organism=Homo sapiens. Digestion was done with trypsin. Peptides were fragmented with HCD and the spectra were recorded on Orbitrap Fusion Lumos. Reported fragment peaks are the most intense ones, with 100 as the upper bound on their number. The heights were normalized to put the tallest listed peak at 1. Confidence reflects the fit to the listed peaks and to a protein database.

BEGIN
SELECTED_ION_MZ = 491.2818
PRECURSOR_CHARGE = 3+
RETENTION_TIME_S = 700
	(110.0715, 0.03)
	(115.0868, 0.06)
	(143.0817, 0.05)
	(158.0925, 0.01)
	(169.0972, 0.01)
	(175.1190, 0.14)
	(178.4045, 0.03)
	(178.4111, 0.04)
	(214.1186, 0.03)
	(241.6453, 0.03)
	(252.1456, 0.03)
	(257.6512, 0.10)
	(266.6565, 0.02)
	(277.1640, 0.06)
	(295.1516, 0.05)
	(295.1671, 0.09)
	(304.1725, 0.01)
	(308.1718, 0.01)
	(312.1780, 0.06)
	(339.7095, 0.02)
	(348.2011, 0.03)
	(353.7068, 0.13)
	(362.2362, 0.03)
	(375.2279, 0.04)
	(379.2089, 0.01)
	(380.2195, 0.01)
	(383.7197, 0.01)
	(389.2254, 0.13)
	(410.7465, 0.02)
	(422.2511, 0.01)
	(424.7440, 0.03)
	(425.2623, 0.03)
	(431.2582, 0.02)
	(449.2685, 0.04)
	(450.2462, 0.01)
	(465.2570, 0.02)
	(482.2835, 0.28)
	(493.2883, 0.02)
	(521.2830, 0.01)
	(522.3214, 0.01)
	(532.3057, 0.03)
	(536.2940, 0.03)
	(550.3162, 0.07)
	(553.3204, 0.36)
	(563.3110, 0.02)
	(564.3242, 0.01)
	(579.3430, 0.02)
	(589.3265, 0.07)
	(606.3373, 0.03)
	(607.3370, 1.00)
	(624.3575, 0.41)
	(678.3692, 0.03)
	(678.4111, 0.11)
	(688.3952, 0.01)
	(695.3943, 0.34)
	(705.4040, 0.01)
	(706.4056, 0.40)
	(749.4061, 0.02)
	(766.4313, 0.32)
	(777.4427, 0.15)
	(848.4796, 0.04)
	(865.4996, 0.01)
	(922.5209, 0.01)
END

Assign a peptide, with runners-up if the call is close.
(tmtpro)-GSTGVAAAAGLHR, high

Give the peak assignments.
607.3370 (b4+), 624.3575 (y6+), 706.4056 (b5+), 553.3204 (y5+), 695.3943 (y7+), 766.4313 (y8+), 482.2835 (y4+), 777.4427 (b6+), 175.1190 (y1+), 678.4111 (a5+), 550.3162 (b3+), 589.3265 (b4-H2O+), 277.1640 (y5++), 115.0868 (internal-AA-CO), 312.1780 (y2+), 295.1516 (y2-NH3+), 143.0817 (internal-AA), 848.4796 (b7+), 449.2685 (b2+), 532.3057 (b3-H2O+), 110.0715 (immonium H), 425.2623 (y3+), 241.6453 (y4++), 362.2362 (b1+), 214.1186 (internal-AAA), 348.2011 (y7++), 424.7440 (y9-NH3++), 678.3692 (y7-NH3+), 536.2940 (y5-NH3+), 465.2570 (y4-NH3+), 579.3430 (a4+), 431.2582 (b2-H2O+), 749.4061 (y8-NH3+), 383.7197 (y8++), 304.1725 (y6-NH3++), 922.5209 (y10+), 379.2089 (internal-AGLH), 522.3214 (a3+), 865.4996 (y9+), 158.0925 (y1-NH3+), 308.1718 (internal-GLH), 688.3952 (b5-H2O+)